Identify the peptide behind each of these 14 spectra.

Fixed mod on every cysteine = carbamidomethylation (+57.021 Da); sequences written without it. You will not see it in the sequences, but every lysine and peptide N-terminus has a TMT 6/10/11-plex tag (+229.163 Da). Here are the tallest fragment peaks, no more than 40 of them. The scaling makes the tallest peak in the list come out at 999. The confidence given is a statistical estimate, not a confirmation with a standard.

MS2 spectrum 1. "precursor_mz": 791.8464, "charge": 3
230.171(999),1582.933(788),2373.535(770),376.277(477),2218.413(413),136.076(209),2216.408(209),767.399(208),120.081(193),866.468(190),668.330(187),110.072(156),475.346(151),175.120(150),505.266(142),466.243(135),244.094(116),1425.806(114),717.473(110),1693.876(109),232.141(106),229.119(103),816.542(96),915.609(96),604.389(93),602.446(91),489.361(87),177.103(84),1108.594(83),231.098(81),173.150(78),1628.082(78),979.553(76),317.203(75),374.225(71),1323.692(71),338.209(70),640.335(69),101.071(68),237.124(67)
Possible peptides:
1. KVQTILEKLEQK (90%)
Explained intensity: 33%; Taxon: Homo sapiens; Residues whose order the peaks leave open: K1-T4, I5-K8, L9-Q11
Peak identities:
m/z 101.071: imm. Q
m/z 230.171: intact tag
m/z 376.277: y1
m/z 915.609: b4
m/z 1628.082: b8
m/z 2373.535: precursor

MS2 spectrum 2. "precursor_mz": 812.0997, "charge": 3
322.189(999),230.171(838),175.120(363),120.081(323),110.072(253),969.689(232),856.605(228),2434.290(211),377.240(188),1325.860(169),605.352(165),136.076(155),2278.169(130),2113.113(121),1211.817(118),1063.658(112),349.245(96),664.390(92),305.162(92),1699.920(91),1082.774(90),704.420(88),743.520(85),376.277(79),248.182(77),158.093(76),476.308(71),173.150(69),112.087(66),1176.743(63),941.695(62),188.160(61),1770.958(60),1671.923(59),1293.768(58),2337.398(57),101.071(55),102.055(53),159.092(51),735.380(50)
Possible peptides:
1. FVEVMTKYNEAQVDFR (99%)
Explained intensity: 68%; Taxon: Homo sapiens; Residues whose order the peaks leave open: M5-K7, Y8-E10, Q12-D14
Peak identities:
m/z 101.071: imm. Q
m/z 102.055: imm. E
m/z 112.087: imm. R-NH3
m/z 120.081: imm. F
m/z 136.076: imm. Y
m/z 158.093: y1-NH3
m/z 175.120: y1
m/z 230.171: intact tag
m/z 305.162: y2-NH3
m/z 322.189: y2
m/z 349.245: a1
m/z 377.240: b1
m/z 476.308: b2
m/z 605.352: b3
m/z 704.420: b4
m/z 735.380: y6
m/z 1293.768: b7
m/z 1671.923: a10
m/z 1699.920: b10
m/z 1770.958: b11
m/z 2113.113: b14
m/z 2434.290: precursor

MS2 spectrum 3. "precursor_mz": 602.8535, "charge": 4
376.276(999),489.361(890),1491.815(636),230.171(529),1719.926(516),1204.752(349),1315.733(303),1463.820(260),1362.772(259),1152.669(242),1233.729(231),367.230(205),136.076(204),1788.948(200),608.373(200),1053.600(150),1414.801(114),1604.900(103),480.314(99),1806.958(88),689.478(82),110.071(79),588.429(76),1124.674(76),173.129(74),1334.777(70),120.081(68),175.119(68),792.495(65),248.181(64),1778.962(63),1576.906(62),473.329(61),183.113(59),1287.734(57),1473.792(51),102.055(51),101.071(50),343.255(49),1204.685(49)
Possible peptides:
1. HLQLAIRGDEELDSLIK (99%)
Explained intensity: 74%; Residues whose order the peaks leave open: L4-A5, I6-D9
Peak identities:
m/z 101.071: imm. Q
m/z 102.055: imm. E
m/z 110.071: imm. H
m/z 230.171: intact tag
m/z 367.230: b1
m/z 376.276: y1
m/z 480.314: b2
m/z 489.361: y2
m/z 608.373: b3
m/z 689.478: y4
m/z 792.495: b5
m/z 1233.729: b9
m/z 1334.777: a10
m/z 1362.772: b10
m/z 1463.820: a11
m/z 1473.792: b11-H2O
m/z 1491.815: b11
m/z 1576.906: a12
m/z 1604.900: b12
m/z 1719.926: b13
m/z 1778.962: a14
m/z 1788.948: b14-H2O
m/z 1806.958: b14

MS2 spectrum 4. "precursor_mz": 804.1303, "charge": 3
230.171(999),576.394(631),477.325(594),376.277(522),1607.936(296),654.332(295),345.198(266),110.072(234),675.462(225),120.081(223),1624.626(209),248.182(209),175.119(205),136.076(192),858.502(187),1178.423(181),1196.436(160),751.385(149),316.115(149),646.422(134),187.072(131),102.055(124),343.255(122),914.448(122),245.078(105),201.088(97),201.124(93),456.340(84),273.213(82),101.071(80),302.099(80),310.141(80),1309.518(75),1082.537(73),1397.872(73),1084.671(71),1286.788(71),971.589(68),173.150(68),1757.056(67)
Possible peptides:
1. DPPDPYVSLLLLPDKNR (99%)
Explained intensity: 38%; Taxon: Homo sapiens; Residues whose order the peaks leave open: P2-D4, S8-L10, P13-D14, K15-N16
Peak identities:
m/z 136.076: imm. Y
m/z 175.119: y1
m/z 230.171: intact tag
m/z 310.141: internal PPD
m/z 345.198: b1
m/z 646.422: y3
m/z 654.332: b4
m/z 751.385: b5
m/z 858.502: y5
m/z 914.448: b6
m/z 971.589: y6
m/z 1082.537: b8-H2O
m/z 1084.671: y7
m/z 1397.872: y10
m/z 1757.056: y13

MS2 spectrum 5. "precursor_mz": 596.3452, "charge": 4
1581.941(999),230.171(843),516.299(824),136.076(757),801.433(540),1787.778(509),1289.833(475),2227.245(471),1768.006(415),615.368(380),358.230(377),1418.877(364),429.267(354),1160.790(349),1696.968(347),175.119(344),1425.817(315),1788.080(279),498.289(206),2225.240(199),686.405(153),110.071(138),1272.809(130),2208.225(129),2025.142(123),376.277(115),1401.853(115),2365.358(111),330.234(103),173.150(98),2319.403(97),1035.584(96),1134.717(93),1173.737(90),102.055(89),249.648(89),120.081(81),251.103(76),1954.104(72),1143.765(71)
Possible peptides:
1. QASVADYEETVKKAR (99%)
Explained intensity: 74%; Taxon: Homo sapiens; Residues whose order the peaks leave open: T10-A14
Peak identities:
m/z 102.055: imm. E
m/z 136.076: imm. Y
m/z 175.119: y1
m/z 230.171: intact tag
m/z 330.234: a1
m/z 358.230: b1
m/z 429.267: b2
m/z 498.289: b3-H2O
m/z 516.299: b3
m/z 615.368: b4
m/z 686.405: b5
m/z 801.433: b6
m/z 1143.765: y6-NH3
m/z 1160.790: y6
m/z 1272.809: y7-NH3
m/z 1289.833: y7
m/z 1401.853: y8-NH3
m/z 1418.877: y8
m/z 1581.941: y9
m/z 1696.968: y10
m/z 1768.006: y11
m/z 1954.104: y13
m/z 2025.142: y14

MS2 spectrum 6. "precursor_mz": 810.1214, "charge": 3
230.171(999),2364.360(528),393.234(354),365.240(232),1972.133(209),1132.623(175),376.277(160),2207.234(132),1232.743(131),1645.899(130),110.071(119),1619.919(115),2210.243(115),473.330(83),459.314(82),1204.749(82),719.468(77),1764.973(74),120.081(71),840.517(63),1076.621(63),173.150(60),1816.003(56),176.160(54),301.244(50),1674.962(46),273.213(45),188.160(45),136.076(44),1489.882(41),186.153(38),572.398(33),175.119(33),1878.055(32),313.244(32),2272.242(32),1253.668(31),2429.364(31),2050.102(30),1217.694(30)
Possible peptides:
1. YPSLGQKPGGSDFLM[Oxidation]K (90%)
Explained intensity: 62%; Taxon: Homo sapiens; Residues whose order the peaks leave open: P2-K7, P8-D12, F13-M15
Peak identities:
m/z 120.081: imm. F
m/z 136.076: imm. Y
m/z 230.171: intact tag
m/z 365.240: a1
m/z 376.277: y1
m/z 393.234: b1
m/z 459.314: y2-CH4SO
m/z 572.398: y3-CH4SO
m/z 719.468: y4-CH4SO
m/z 840.517: internal PSLGQK
m/z 1132.623: y9-CH4SO
m/z 1204.749: a7
m/z 1232.743: b7
m/z 1489.882: y10-CH4SO
m/z 1645.899: b12
m/z 1674.962: y12-CH4SO
m/z 1972.133: y15-CH4SO

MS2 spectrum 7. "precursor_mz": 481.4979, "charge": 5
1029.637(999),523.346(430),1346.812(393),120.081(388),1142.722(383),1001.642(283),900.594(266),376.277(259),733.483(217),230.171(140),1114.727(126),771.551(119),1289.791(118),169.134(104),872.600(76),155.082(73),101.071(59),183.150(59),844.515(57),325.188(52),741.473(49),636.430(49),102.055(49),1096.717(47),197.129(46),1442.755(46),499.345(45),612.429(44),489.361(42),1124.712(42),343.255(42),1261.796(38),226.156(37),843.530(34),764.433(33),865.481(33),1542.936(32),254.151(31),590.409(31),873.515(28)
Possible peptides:
1. IAKEEIFGPVQPLFK (99%)
Explained intensity: 90%; Taxon: Homo sapiens; Residues whose order the peaks leave open: A2-K3, P9-V10
Peak identities:
m/z 101.071: imm. Q
m/z 102.055: imm. E
m/z 120.081: imm. F
m/z 155.082: internal GP
m/z 169.134: internal PV-CO
m/z 197.129: internal PV
m/z 230.171: intact tag
m/z 254.151: internal GPV
m/z 325.188: internal PVQ
m/z 343.255: b1
m/z 376.277: y1
m/z 523.346: y2
m/z 636.430: y3
m/z 733.483: y4
m/z 771.551: b3
m/z 844.515: y5-NH3
m/z 872.600: a4
m/z 900.594: b4
m/z 1001.642: a5
m/z 1029.637: b5
m/z 1114.727: a6
m/z 1124.712: b6-H2O
m/z 1142.722: b6
m/z 1261.796: a7
m/z 1289.791: b7
m/z 1346.812: b8
m/z 1542.936: b10

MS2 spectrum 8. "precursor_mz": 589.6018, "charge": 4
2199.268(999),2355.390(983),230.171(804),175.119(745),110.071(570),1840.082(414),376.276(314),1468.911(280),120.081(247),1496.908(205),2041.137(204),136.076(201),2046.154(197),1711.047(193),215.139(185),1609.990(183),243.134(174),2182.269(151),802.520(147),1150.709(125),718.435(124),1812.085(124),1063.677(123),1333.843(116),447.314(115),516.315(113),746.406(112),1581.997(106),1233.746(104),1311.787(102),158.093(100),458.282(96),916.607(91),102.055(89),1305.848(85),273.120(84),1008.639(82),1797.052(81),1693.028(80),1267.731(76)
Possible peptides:
1. NSKKTSYLTELIDR (90%)
Explained intensity: 54%; Taxon: Homo sapiens; Residues whose order the peaks leave open: N1-S6, L11-D13
Peak identities:
m/z 102.055: imm. E
m/z 136.076: imm. Y
m/z 158.093: y1-NH3
m/z 175.119: y1
m/z 230.171: intact tag
m/z 273.120: y2-NH3
m/z 516.315: y4
m/z 746.406: y6
m/z 1305.848: a6
m/z 1333.843: b6
m/z 1468.911: a7
m/z 1496.908: b7
m/z 1581.997: a8
m/z 1609.990: b8
m/z 1693.028: b9-H2O
m/z 1711.047: b9
m/z 1812.085: a10
m/z 1840.082: b10
m/z 2355.390: precursor

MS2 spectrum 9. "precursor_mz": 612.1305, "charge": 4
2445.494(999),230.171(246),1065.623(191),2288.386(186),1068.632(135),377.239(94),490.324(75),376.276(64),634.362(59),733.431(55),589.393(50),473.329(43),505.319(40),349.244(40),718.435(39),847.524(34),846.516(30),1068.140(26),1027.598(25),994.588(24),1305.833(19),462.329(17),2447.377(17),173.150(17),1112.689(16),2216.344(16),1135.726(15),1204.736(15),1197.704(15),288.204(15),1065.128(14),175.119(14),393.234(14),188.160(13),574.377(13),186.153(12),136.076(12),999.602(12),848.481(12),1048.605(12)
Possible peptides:
1. YYKNIGLGFKTPK (90%)
Explained intensity: 54%; Taxon: Homo sapiens; Residues whose order the peaks leave open: Y2-N4, G8-K10
Peak identities:
m/z 136.076: imm. Y
m/z 230.171: intact tag
m/z 376.276: y1
m/z 393.234: b1
m/z 473.329: y2
m/z 574.377: y3
m/z 999.602: a4
m/z 1027.598: b4
m/z 1135.726: y6
m/z 1197.704: b6
m/z 1305.833: y8
m/z 2445.494: precursor

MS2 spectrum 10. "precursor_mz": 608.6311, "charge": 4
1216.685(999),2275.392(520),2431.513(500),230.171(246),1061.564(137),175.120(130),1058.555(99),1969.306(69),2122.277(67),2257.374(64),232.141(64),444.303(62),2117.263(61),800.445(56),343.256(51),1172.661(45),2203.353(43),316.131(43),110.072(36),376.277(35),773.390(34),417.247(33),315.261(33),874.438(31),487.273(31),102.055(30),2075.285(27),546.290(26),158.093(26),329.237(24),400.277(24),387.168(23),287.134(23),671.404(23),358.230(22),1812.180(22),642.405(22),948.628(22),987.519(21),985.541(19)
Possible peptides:
1. QEVAVKEQLTGKGK (90%)
Explained intensity: 23%; Taxon: Homo sapiens; Residues whose order the peaks leave open: V3-L9, T10-G13
Peak identities:
m/z 102.055: imm. E
m/z 230.171: intact tag
m/z 358.230: b1
m/z 376.277: y1
m/z 487.273: b2
m/z 948.628: y5
m/z 2431.513: precursor

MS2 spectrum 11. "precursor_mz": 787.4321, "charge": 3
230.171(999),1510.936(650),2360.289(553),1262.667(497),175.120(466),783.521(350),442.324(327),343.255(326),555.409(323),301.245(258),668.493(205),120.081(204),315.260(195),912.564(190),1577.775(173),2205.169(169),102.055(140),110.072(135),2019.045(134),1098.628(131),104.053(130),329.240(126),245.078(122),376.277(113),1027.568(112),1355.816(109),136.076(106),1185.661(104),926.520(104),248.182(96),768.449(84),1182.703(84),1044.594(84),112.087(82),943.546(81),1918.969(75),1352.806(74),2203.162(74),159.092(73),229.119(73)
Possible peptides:
1. IVILDEADSMTSAAQAALRR (99%)
Explained intensity: 71%; Taxon: Homo sapiens; Residues whose order the peaks leave open: A7-D8, S12-R19
Peak identities:
m/z 102.055: imm. E
m/z 104.053: imm. M
m/z 112.087: imm. R-NH3
m/z 175.120: y1
m/z 229.119: internal LD
m/z 230.171: intact tag
m/z 245.078: internal DE
m/z 315.260: a1
m/z 343.255: b1
m/z 442.324: b2
m/z 555.409: b3
m/z 668.493: b4
m/z 768.449: y7-NH3
m/z 783.521: b5
m/z 912.564: b6
m/z 926.520: y9-NH3
m/z 943.546: y9
m/z 1027.568: y10-NH3
m/z 1044.594: y10
m/z 1098.628: b8
m/z 1185.661: b9
m/z 1262.667: y12
m/z 1577.775: y15
m/z 1918.969: y18
m/z 2360.289: precursor

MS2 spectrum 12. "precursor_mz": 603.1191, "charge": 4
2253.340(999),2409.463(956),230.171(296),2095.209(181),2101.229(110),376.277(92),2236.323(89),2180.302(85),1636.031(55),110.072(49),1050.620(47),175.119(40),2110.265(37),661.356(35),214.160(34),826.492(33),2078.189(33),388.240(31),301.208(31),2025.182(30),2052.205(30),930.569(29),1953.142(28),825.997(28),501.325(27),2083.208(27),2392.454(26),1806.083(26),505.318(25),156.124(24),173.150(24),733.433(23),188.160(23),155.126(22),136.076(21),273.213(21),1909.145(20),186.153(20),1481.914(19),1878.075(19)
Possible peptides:
1. ASLCISTKKEVEK (90%)
Explained intensity: 44%; Taxon: Homo sapiens; Residues whose order the peaks leave open: S6-K9
Peak identities:
m/z 230.171: intact tag
m/z 273.213: a1
m/z 301.208: b1
m/z 376.277: y1
m/z 388.240: b2
m/z 501.325: b3
m/z 505.318: y2
m/z 661.356: b4
m/z 733.433: y4
m/z 1636.031: y8
m/z 1806.083: b10
m/z 1909.145: y10
m/z 2409.463: precursor

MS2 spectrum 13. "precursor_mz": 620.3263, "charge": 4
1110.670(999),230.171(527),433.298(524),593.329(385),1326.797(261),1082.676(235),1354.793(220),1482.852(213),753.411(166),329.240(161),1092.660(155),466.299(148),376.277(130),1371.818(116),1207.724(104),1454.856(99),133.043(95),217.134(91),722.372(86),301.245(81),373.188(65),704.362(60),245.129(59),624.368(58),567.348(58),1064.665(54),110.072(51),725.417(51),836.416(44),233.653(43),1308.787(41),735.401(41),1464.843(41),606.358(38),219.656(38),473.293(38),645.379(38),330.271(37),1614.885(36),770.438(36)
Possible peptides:
1. VHTGEKPFQCNECGK (99%)
Explained intensity: 93%; Taxon: Homo sapiens; Residues whose order the peaks leave open: none
Peak identities:
m/z 110.072: imm. H
m/z 133.043: imm. C(cam)
m/z 217.134: internal PF-CO
m/z 230.171: intact tag
m/z 233.653: b2^2+
m/z 245.129: internal PF
m/z 301.245: a1
m/z 329.240: b1
m/z 373.188: internal PFQ
m/z 376.277: y1
m/z 433.298: y2
m/z 466.299: b2
m/z 567.348: b3
m/z 593.329: y3
m/z 606.358: b4-H2O
m/z 624.368: b4
m/z 645.379: internal TGEK
m/z 704.362: y4-H2O
m/z 722.372: y4
m/z 725.417: a5
m/z 735.401: b5-H2O
m/z 753.411: b5
m/z 836.416: y5
m/z 1082.676: a6
m/z 1092.660: b6-H2O
m/z 1110.670: b6
m/z 1207.724: b7
m/z 1326.797: a8
m/z 1354.793: b8
m/z 1454.856: a9
m/z 1464.843: b9-H2O
m/z 1482.852: b9

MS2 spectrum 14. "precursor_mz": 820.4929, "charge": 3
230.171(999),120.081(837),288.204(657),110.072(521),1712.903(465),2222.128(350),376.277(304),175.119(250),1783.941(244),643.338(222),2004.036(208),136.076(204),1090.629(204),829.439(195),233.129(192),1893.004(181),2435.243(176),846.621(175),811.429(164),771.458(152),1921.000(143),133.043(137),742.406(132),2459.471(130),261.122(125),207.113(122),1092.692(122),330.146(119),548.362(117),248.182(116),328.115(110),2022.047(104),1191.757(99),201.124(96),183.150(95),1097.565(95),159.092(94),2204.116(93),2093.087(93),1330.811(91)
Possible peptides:
1. GGGNQVSLLNVVMDLKK (90%)
Explained intensity: 28%; Taxon: Homo sapiens; Residues whose order the peaks leave open: G1-Q5, L8-V11, M13-D14, L15-K16
Peak identities:
m/z 230.171: intact tag
m/z 376.277: y1
m/z 643.338: b5
m/z 742.406: b6
m/z 811.429: b7-H2O
m/z 829.439: b7
m/z 846.621: y3
m/z 1092.692: y5
m/z 1191.757: y6
m/z 2459.471: precursor

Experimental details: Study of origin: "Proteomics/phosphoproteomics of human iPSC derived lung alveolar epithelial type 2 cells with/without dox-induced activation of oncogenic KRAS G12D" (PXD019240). Sample: Homo sapiens. Digestion: trypsin. Data were collected on Q Exactive HF-X. The software merged each recognised isotope cluster into one peak at charge 1.